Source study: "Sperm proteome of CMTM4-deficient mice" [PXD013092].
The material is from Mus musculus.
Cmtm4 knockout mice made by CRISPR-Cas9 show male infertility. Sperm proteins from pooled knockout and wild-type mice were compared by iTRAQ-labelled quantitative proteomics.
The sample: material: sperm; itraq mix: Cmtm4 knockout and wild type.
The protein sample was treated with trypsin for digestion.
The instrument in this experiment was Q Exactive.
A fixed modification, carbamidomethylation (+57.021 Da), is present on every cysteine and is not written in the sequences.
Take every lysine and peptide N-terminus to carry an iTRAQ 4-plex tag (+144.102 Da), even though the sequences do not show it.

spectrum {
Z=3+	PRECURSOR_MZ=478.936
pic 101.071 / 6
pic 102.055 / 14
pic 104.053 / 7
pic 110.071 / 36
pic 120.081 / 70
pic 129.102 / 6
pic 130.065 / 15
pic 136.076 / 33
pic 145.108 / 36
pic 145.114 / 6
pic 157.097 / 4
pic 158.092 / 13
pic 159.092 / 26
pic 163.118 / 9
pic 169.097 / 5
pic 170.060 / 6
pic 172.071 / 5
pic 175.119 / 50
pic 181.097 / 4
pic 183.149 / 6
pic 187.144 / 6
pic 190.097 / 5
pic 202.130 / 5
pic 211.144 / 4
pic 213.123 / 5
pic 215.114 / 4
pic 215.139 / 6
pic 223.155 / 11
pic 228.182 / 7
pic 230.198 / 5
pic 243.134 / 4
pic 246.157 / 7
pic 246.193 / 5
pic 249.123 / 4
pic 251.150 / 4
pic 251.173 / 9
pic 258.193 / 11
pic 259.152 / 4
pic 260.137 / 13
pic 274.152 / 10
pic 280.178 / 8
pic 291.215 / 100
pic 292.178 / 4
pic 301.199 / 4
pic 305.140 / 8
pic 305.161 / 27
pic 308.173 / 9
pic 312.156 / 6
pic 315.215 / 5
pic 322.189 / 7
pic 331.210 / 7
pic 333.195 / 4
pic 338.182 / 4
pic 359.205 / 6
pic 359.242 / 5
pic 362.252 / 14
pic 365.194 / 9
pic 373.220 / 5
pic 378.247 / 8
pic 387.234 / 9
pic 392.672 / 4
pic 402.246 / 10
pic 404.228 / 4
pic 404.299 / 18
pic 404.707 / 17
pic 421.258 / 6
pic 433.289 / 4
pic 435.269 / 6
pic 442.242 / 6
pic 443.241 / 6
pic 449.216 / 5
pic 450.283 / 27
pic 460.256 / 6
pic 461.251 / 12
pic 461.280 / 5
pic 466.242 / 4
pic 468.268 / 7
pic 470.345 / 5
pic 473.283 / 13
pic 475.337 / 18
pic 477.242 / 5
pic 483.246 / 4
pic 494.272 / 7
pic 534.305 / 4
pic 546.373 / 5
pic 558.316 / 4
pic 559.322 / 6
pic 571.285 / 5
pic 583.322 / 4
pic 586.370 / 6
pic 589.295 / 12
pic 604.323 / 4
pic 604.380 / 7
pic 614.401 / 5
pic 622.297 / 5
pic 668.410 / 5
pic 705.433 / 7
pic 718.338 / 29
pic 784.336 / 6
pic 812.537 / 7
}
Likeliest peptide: DLSEELEALK
Probability correct: 99%
PTMs: only the fixed ones
Theoretical neutral mass: 1433.7857 Da
Cleavages seen: 9 of 9
Source protein: Myosin-10 (Myh10, Q61879)
Location: 1143-1152
Organism: Mus musculus
Neutral mass: 1433.786 Da
Fragment ions: 102.055 is E immonium; 145.108 is cleaved tag; 260.137 is b_1; 291.215 is y_1; 373.220 is b_2; 404.299 is y_2; 442.242 is b_3-H2O; 460.256 is b_3; 475.337 is y_3; 571.285 is b_4-H2O; 586.370 is y_4-H2O; 589.295 is b_4; 604.380 is y_4; 718.338 is b_5